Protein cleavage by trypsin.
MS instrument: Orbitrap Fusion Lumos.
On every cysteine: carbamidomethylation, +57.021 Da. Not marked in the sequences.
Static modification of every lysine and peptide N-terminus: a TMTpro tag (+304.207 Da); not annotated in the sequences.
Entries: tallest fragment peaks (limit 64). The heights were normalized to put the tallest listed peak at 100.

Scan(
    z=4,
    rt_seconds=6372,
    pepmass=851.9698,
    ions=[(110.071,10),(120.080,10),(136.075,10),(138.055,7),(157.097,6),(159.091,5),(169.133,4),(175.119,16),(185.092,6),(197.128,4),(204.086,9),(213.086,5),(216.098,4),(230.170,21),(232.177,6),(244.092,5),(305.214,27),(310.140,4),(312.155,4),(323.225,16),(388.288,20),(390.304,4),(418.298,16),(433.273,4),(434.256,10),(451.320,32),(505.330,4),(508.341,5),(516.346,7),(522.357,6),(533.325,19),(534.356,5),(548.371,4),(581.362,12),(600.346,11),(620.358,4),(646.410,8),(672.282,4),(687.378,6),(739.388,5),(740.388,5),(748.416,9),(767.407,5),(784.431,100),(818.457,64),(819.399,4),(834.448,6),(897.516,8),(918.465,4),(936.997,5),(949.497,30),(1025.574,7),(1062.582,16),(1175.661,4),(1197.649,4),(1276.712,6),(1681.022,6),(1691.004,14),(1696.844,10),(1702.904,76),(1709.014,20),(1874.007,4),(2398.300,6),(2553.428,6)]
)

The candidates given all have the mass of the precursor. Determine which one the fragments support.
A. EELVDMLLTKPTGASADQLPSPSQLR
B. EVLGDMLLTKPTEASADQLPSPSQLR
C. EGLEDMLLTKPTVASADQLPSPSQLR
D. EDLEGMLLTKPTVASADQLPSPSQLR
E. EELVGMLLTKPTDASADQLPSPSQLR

EVLGDMLLTKPTEASADQLPSPSQLR, candidate B. Matched b and y ions: 7 for A, 16 for B, 7 for C, 7 for D and 8 for E.

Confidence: 99%
Explained peaks: int. PS-28 157.097; y(1) 175.119; int. PS 185.092; int. SQ 216.098; int. DQ 244.092; intact tag 305.214; b(1) 434.256; a(2) 505.330; int. TK-18 516.346; b(2) 533.325; int. TK 534.356; y(5) 600.346; b(3) 646.410; y(6) 687.378; y(7)-17 767.407; y(7) 784.431; b(5) 818.457; y(8) 897.516; b(6) 949.497; y(9) 1025.574; b(7) 1062.582; b(8) 1175.661; b(9) 1276.712; a(10) 1681.022; b(10)-18 1691.004; y(16) 1696.844; b(10) 1709.014